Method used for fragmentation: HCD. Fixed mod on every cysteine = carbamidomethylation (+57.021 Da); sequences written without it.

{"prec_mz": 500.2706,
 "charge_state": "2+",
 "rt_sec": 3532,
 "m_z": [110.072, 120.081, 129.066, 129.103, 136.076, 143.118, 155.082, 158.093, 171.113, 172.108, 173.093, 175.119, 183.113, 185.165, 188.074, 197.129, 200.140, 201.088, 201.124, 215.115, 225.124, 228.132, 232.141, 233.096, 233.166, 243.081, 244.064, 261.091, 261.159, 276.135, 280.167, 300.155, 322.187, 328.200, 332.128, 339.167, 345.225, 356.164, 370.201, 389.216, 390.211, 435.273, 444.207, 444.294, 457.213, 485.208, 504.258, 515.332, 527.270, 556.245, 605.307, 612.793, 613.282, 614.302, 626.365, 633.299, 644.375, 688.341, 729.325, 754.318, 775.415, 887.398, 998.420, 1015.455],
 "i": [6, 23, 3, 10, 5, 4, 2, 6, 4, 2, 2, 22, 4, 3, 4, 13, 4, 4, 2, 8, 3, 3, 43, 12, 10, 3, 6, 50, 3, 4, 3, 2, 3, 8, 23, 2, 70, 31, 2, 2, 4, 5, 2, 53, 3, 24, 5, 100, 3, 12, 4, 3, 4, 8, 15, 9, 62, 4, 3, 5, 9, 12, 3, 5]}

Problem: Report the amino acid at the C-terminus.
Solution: The residue is arginine (R).

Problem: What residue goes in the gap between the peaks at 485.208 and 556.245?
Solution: Taking the difference yields 71.037, in agreement with alanine (A), residue mass 71.037.

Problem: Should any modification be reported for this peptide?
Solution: Yes, record cyclisation to pyroglutamate on the N-terminus.

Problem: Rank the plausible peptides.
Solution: (-17.03)-QIMEAVLGR, probability 99%

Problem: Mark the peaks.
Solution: int. AV-CO = 143.118 | y1-NH3 = 158.093 | int. AV = 171.113 | int. EA-CO = 173.093 | y1 = 175.119 | a2 = 197.129 | int. EA = 201.088 | y2-NH3 = 215.115 | b2 = 225.124 | y2 = 232.141 | int. ME-CO = 233.096 | int. ME-H2O = 243.081 | int. ME = 261.091 | int. EAV = 300.155 | y3-NH3 = 328.200 | int. MEA = 332.128 | y3 = 345.225 | b3 = 356.164 | y4 = 444.294 | a4 = 457.213 | b4 = 485.208 | y5 = 515.332 | b5 = 556.245 | y6-H2O = 626.365 | y6 = 644.375 | y7 = 775.415

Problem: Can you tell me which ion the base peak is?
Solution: The peak at m/z 515.332 is y5: the last 5 residues (AVLGR), charge 1+.